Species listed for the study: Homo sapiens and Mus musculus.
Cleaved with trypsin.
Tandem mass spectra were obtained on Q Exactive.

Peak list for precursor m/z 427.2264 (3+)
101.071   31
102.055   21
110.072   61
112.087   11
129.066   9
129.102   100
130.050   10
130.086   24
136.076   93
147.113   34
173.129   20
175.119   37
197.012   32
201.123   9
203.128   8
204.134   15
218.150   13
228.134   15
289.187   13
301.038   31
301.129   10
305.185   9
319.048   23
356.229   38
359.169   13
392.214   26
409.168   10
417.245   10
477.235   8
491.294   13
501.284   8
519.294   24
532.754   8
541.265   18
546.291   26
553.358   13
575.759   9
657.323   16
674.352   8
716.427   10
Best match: KGGLYSQEQAAK
Estimated probability: 99%
Elemental formula: C55H90N16O19 | Mass error: +0.4 ppm | Share of listed intensity explained: 56% | Bond coverage: 8 of 11 | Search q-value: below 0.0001 | From protein: Guanine nucleotide-binding protein-like 3-like protein (GNL3L, Q9NVN8) | Location: 375-386 | Organism: Homo sapiens | Precursor neutral mass: 1278.657 Da
Fragment assignments: 147.113 -> y(1); 218.150 -> y(2); 289.187 -> y(3); 417.245 -> y(4); 546.291 -> y(5); 674.352 -> y(6); 356.229 -> b(4); 519.294 -> b(5); 129.102 -> y(1)-18; 130.086 -> y(1)-17; 201.123 -> y(2)-17; 657.323 -> y(6)-17; 501.284 -> b(5)-18; 491.294 -> a(5); 228.134 -> internal-GGL; 101.071 -> imm. Q; 102.055 -> imm. E; 136.076 -> imm. Y